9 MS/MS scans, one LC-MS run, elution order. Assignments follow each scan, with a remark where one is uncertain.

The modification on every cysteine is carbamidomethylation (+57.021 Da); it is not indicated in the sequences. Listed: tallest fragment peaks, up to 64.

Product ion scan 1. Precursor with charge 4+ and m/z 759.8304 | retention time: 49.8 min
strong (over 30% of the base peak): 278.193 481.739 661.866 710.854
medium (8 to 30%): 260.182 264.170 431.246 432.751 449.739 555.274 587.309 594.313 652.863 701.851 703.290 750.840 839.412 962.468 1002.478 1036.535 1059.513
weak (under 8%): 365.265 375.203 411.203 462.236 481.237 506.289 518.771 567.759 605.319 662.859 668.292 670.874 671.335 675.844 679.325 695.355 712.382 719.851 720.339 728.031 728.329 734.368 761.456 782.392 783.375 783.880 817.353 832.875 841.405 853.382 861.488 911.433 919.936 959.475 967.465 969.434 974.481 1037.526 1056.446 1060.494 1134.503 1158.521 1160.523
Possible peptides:
1. R(+6)GPNYTSGYGTNSELSNPS(ph)ETES(ph)ER(+6)K(+4) (confidence 45%)
2. R(+6)GPNYTSGYGTNSELSNPSET(ph)ES(ph)ER(+6)K(+4) (confidence 30%)
3. R(+6)GPNYTSGYGTNSELSNPS(ph)ET(ph)ESER(+6)K(+4) (confidence 5%)
4. none of these (confidence 20%)
Localization is not certain.
Fragment assignments, taking the likeliest candidate:
* 839.412 = b8
* 1002.478 = b9
* 594.313 = b5
* 431.246 = b4
* 1059.513 = b10
* 1134.503 = y9-H3PO4
* 695.355 = b6
* 782.392 = b7
* 974.481 = a9
* 832.875 = y14-H3PO4 2+
* 567.759 = y9-H3PO4 2+
* 411.203 = b8-H2O 2+
* 668.292 = y11-H3PO4 2+
* 720.339 = y5-H2O

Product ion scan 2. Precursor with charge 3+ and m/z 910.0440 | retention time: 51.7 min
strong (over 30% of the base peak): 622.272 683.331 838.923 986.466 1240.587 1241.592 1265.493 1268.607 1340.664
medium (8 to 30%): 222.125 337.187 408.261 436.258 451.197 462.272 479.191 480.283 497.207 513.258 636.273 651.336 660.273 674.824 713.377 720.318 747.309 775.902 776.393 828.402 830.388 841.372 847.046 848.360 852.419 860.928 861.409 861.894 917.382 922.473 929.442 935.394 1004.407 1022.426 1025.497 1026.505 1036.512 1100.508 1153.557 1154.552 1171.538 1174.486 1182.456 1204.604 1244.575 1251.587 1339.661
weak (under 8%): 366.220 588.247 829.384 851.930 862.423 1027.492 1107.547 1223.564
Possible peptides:
1. SGTNHYSTSSCT(ph)PPANGTDSIM(ox)ANR(+6) (confidence 95%)
Fragment assignments:
* 683.331 = y13 2+
* 1265.493 = b12-H3PO4
* 986.466 = y9
* 1268.607 = y12
* 1100.508 = y10
* 651.336 = y13-CH4SO 2+
* 1171.538 = y11
* 1022.426 = b10
* 1004.407 = b10-H2O
* 1204.604 = y12-CH4SO
* 660.273 = b6
* 1154.552 = y11-H2O isotope
* 674.824 = y13-NH3 2+
* 922.473 = y9-CH4SO
* 1036.512 = y10-CH4SO
* 1251.587 = y12-NH3
* 713.377 = y6
* 828.402 = y7
* 479.191 = b5-H2O
* 497.207 = b5
* 1153.557 = y11-H2O
* 935.394 = b9
* 848.360 = b8
* 1182.456 = b11
* 747.309 = b7
* 513.258 = y4
* 917.382 = b9-H2O
* 929.442 = y8
* 1107.547 = y11-CH4SO
* 366.220 = y3

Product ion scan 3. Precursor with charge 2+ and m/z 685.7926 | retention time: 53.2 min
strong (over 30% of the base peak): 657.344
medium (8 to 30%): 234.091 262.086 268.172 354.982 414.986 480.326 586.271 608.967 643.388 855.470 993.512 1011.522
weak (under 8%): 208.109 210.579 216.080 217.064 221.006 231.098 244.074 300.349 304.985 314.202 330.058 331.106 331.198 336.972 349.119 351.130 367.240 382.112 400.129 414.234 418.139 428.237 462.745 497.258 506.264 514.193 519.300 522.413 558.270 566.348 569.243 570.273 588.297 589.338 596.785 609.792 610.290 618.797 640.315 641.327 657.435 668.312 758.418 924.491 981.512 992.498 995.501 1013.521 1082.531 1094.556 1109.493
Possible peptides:
1. CTSS(ph)PDYLVSR(+6) (confidence 99%)
Fragment assignments:
* 855.470 = y7
* 234.091 = a2
* 1011.522 = y9-H3PO4
* 643.388 = y5
* 262.086 = b2
* 268.172 = y2
* 480.326 = y4
* 924.491 = y8-H3PO4
* 367.240 = y3
* 758.418 = y6
* 1109.493 = y9
* 506.264 = y9-H3PO4 2+
* 244.074 = b2-H2O
* 331.106 = b3-H2O
* 428.237 = y7 2+
* 462.745 = y8-H3PO4 2+
* 418.139 = b4-H3PO4
* 349.119 = b3

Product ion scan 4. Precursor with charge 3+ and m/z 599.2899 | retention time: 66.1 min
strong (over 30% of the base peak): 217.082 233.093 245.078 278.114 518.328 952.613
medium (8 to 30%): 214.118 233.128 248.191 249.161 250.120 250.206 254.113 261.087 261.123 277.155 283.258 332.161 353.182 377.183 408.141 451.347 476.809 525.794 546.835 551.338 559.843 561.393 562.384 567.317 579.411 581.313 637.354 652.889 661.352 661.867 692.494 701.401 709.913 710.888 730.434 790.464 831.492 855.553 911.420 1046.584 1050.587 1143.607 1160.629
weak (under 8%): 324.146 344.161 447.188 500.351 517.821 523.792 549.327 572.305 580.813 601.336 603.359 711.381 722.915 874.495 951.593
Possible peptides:
1. YNVSTT(ph)PYLQS(ph)VK(+4)K(+4) (confidence 90%)
Fragment assignments:
* 278.114 = b2
* 952.613 = y8-H3PO4
* 261.087 = b2-NH3
* 692.494 = y6-H3PO4
* 1050.587 = y8
* 476.809 = y8-H3PO4 2+
* 579.411 = y5-H3PO4
* 567.317 = y9-H3PO4 2+
* 250.120 = a2
* 855.553 = y7-H3PO4
* 451.347 = y4-H3PO4
* 710.888 = y12-H3PO4 2+
* 661.352 = y11-H3PO4 2+
* 283.258 = y2
* 377.183 = b3
* 525.794 = y8 2+
* 790.464 = y6
* 549.327 = y4
* 447.188 = b4-NH3

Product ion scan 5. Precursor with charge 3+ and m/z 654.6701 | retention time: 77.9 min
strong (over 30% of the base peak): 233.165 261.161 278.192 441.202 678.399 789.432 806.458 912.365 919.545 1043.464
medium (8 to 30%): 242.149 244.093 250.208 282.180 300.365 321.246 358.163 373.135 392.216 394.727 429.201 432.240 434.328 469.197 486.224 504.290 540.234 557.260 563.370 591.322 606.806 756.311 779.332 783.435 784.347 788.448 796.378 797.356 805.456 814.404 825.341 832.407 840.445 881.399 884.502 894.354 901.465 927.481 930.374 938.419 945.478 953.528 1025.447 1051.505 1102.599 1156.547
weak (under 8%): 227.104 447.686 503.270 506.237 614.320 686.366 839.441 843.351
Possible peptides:
1. K(+4)ETS(ph)PESSLIQDEIAVK(+4) (confidence 85%)
2. K(+4)ET(ph)SPESSLIQDEIAVK(+4) (confidence 10%)
Localization is not certain.
Fragment assignments, taking the likeliest candidate:
* 806.458 = y7
* 678.399 = y6
* 919.545 = y8
* 789.432 = y7-NH3
* 912.365 = b8-H2O
* 1043.464 = b9
* 321.246 = y3
* 930.374 = b8
* 1025.447 = b9-H2O
* 756.311 = b6
* 788.448 = y7-H2O
* 434.328 = y4
* 945.478 = b9-H3PO4
* 429.201 = DEIA internal
* 250.208 = y2
* 563.370 = y5
* 373.135 = QDE internal
* 432.240 = b4-H3PO4
* 1156.547 = b10
* 242.149 = IQ internal
* 486.224 = IQDE internal
* 358.163 = DEI internal
* 825.341 = b7-H2O
* 244.093 = QD internal
* 394.727 = y7-H2O 2+
* 832.407 = b8-H3PO4
* 227.104 = PE internal
* 843.351 = b7

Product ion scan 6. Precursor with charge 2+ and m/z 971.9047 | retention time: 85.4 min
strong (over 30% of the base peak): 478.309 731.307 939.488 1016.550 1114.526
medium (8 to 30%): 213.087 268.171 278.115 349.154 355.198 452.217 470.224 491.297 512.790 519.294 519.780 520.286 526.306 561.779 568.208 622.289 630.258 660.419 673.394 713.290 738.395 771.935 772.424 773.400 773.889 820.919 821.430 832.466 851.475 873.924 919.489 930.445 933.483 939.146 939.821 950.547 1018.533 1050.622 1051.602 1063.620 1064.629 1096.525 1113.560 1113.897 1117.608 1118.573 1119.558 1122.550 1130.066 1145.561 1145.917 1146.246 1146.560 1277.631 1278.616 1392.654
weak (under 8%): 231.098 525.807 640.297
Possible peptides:
1. ALS(ph)TDCTPSGDLS(ph)PLSR(+6) (confidence 65%)
2. ALST(ph)DCTPSGDLS(ph)PLSR(+6) (confidence 30%)
Localization is not certain.
Fragment assignments, taking the likeliest candidate:
* 1016.550 = y10-H3PO4
* 1114.526 = y10
* 478.309 = y4
* 731.307 = b7-H3PO4
* 470.224 = b5-H3PO4
* 1117.608 = y11-H3PO4
* 660.419 = y6-H3PO4
* 268.171 = y2
* 630.258 = b6-H3PO4
* 1277.631 = y12-H3PO4
* 1096.525 = y10-H2O
* 930.445 = y8
* 1392.654 = y13-H3PO4
* 919.489 = y9-H3PO4
* 832.466 = y8-H3PO4
* 355.198 = b4-H3PO4
* 568.208 = b5

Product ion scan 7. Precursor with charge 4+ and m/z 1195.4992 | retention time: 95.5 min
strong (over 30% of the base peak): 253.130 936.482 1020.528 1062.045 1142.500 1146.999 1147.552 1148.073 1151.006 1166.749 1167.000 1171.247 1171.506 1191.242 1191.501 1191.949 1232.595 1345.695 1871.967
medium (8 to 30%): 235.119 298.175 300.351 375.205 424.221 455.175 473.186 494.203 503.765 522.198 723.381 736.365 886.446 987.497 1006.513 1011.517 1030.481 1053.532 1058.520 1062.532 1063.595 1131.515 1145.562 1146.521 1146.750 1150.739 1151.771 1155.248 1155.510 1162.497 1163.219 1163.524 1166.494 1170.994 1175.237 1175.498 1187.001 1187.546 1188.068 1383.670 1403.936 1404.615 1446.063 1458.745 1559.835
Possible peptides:
1. ER(+6)T(ph)PES(ph)EEENVEWETNR(+6)DDSDNGDINYDYVHELSLEM(ox)K(+4) (confidence 30%)
2. none of these (confidence 70%)
Fragment assignments:
* 1171.506 = precursor-H3PO4 4+ 2nd isotope
* 1171.247 = precursor-H3PO4 4+ isotope
* 1191.242 = precursor-NH3 4+
* 1191.501 = precursor-NH3 4+ isotope
* 1006.513 = y8
* 375.205 = b3-H3PO4
* 473.186 = b3
* 723.381 = y6-NH3
* 298.175 = y2
* 503.765 = y8 2+
* 1403.936 = y34 3+
* 1446.063 = b23 2+
* 1170.994 = precursor-H3PO4 4+
* 455.175 = b3-H2O
* 1131.515 = y19 2+
* 1030.481 = y17 2+
* 1383.670 = y11

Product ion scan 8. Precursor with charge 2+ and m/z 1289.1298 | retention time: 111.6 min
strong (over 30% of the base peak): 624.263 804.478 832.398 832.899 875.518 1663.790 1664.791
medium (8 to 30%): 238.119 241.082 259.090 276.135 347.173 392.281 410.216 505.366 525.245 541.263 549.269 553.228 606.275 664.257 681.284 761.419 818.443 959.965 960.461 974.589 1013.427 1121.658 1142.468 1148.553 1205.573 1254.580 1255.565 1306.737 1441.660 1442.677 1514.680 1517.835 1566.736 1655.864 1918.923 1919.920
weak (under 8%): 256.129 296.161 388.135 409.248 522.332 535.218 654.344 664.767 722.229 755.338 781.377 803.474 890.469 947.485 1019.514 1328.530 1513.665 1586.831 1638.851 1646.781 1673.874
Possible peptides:
1. FQALSMQSS(ph)PNGQFVAPSDIQLK(+4) (confidence 80%)
2. FQALSMQS(ph)SPNGQFVAPSDIQLK(+4) (confidence 15%)
Localization is not certain.
Fragment assignments, taking the likeliest candidate:
* 804.478 = y7
* 875.518 = y8
* 347.173 = b3
* 1517.835 = y14
* 276.135 = b2
* 1121.658 = y10
* 974.589 = y9
* 238.119 = APS-H2O internal
* 505.366 = y4
* 392.281 = y3
* 541.263 = PSDIQ internal
* 1306.737 = y12
* 1673.874 = y16-H3PO4
* 256.129 = APS internal
* 1328.530 = b12

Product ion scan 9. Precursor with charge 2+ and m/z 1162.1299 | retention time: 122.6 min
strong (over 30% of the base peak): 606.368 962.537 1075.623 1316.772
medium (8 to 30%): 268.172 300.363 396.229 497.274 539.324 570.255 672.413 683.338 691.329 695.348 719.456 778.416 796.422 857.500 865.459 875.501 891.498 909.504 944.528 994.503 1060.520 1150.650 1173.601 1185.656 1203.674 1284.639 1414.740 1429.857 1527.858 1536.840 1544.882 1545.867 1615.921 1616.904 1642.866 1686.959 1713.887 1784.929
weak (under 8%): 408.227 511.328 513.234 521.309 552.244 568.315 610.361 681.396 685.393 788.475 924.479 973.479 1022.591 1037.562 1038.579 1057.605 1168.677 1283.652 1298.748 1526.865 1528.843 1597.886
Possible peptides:
1. LLGPSAAADILQLSSS(ph)LPLQSR(+6) (confidence 90%)
2. LLGPSAAADILQLSS(ph)SLPLQSR(+6) (confidence 5%)
Localization is not certain.
Fragment assignments, taking the likeliest candidate:
* 606.368 = y5
* 962.537 = y9-H3PO4
* 1316.772 = y12-H3PO4
* 1075.623 = y10-H3PO4
* 1060.520 = y9
* 796.422 = b9
* 1414.740 = y12
* 1615.921 = y15-H3PO4
* 268.172 = y2
* 719.456 = y6
* 1173.601 = y10
* 1544.882 = y14-H3PO4
* 875.501 = y8-H3PO4
* 1203.674 = y11-H3PO4
* 1686.959 = y16-H3PO4
* 1284.639 = y11-NH3
* 1713.887 = y15
* 909.504 = b10
* 1429.857 = y13-H3PO4
* 1784.929 = y16
* 1642.866 = y14
* 396.229 = y3
* 539.324 = b6
* 778.416 = b9-H2O
* 1150.650 = b12
* 891.498 = b10-H2O
* 788.475 = y7-H3PO4
* 1022.591 = b11
* 513.234 = PSAAAD internal
* 973.479 = y8
* 1283.652 = y11-H2O
* 521.309 = b6-H2O
* 511.328 = a6
* 610.361 = b7
* 681.396 = b8

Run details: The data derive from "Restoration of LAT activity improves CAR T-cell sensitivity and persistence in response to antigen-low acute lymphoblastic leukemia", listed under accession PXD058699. Sample species: Homo sapiens. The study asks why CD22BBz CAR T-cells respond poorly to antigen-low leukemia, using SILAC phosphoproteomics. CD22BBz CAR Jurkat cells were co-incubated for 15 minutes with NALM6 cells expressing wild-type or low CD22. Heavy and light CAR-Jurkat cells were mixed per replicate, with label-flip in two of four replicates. Conditions of this sample: strain: Jurkat (CD22BBz CAR clone) co-incubated with NALM6; material: cells; time: 15 min co-incubation; extract: phosphopeptides (TiO2 and Fe-NTA enrichment); fraction: high pH fraction 11. The proteins had been digested by trypsin. Recorded with HCD fragmentation (instrument: Q Exactive HF-X).